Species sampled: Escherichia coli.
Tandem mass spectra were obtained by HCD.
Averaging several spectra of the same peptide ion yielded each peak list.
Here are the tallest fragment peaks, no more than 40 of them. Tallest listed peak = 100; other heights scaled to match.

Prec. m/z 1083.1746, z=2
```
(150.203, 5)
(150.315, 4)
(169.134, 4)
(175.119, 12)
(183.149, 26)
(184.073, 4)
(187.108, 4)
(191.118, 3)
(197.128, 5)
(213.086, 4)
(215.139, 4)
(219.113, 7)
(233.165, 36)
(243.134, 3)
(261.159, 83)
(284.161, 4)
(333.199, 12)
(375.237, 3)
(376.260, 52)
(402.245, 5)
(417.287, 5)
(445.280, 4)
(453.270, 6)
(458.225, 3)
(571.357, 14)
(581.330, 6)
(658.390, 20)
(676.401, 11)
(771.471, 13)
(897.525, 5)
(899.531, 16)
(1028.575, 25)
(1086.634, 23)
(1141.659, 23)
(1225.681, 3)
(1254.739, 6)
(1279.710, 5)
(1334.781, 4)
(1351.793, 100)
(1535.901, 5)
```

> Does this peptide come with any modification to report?
No, none.

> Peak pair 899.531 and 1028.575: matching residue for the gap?
The peaks are 129.044 apart, matching glutamate (E) with residue mass 129.043.

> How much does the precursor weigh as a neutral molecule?
Result 2164.335 Da; calc: (m/z − 1.00728) × 2.

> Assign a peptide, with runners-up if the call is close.
IKKIFALPIIEQISPVLSR (confident, 99%)

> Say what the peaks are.
169.134 [internal PV-28] | 175.119 [y1] | 191.118 [internal FA-28] | 197.128 [internal PV] | 215.139 [internal IE-28] | 219.113 [internal FA] | 233.165 [internal IF-28] | 243.134 [internal IE] | 261.159 [internal IF] | 284.161 [internal SPV] | 375.237 [y3] | 445.280 [internal IFAL] | 453.270 [internal PIIE] | 458.225 [internal EQIS] | 571.357 [y5] | 581.330 [internal PIIEQ] | 658.390 [y6] | 676.401 [y12^2+] | 771.471 [y7] | 899.531 [y8] | 1028.575 [y9] | 1141.659 [y10] | 1254.739 [y11] | 1334.781 [y12-17] | 1351.793 [y12] | 1535.901 [y14]

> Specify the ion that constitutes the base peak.
The peak at m/z 1351.793 is y12: the last 12 residues (PIIEQISPVLSR), charge 1+.

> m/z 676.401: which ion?
The ion observed at m/z 676.401 is y12^2+. It represents the last 12 residues (PIIEQISPVLSR), charge 2+.

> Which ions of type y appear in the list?
y1, y3, y5, y6, y7, y8, y9, y10, y11, y12 and y14.